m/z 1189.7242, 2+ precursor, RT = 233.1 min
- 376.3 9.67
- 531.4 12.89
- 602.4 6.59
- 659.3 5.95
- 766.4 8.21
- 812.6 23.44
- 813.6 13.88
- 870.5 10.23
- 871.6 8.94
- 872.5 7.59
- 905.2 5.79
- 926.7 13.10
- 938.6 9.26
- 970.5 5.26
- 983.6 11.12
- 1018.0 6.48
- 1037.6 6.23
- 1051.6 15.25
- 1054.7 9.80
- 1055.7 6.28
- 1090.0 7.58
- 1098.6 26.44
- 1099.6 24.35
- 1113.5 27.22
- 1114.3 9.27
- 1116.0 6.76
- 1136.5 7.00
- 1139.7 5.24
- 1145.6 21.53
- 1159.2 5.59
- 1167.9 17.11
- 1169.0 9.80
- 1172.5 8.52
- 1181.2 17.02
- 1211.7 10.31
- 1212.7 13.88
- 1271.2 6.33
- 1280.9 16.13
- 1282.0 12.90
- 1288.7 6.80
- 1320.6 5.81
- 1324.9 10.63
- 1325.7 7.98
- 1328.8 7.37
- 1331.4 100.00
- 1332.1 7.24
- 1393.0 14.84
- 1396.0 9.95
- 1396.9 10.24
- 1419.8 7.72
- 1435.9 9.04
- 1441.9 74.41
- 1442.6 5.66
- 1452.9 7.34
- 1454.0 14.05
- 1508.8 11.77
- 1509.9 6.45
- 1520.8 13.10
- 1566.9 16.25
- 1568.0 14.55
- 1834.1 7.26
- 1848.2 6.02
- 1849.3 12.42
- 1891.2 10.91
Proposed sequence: (tmt)-TISPQNIDILQNPLLIK(tmt) (very high, 99%)
PTMs: a TMT 6/10/11-plex tag on the N-terminus and a TMT 6/10/11-plex tag on K17; Mass error: -0.5 ppm; Explained intensity: 36%; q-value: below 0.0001; Precursor neutral mass: 2377.434 Da
Marked peaks: 1098.6 [b8+] | 812.6 [y5+] | 1167.9 [y8+] | 1566.9 [b12+] | 1280.9 [y9+] | 1568.0 [b12+ M+1] | 813.6 [y5+ M+1] | 926.7 [y6+] | 1282.0 [y9+ M+1] | 531.4 [b3+] | 983.6 [b7+] | 1324.9 [b10+] | 1211.7 [b9+] | 1396.9 [y10+ M+1] | 870.5 [b6+] | 1396.0 [y10+] | 1054.7 [y7+] | 1169.0 [y8+ M+1] | 376.3 [y1+] | 1435.9 [b11-NH3+] | 1325.7 [b10+ M+1] | 1452.9 [b11+] | 602.4 [y3+] | 1055.7 [y7+ M+1] | 1037.6 [y7-NH3+] | 1848.2 [y14+]

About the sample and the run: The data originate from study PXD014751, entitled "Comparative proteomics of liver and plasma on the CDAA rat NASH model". Organism: Rattus norvegicus. Recorded for this sample: strain: Han Wistar (RjHan:WI); time: 12 weeks on diet; diet: CDAA and CSAA animals mixed in one TMT plex. Cleaved with trypsin. Fragment spectra were generated by CID and measured on Orbitrap Fusion Lumos. Fragments were measured at unit resolution, so match them within 0.5 m/z.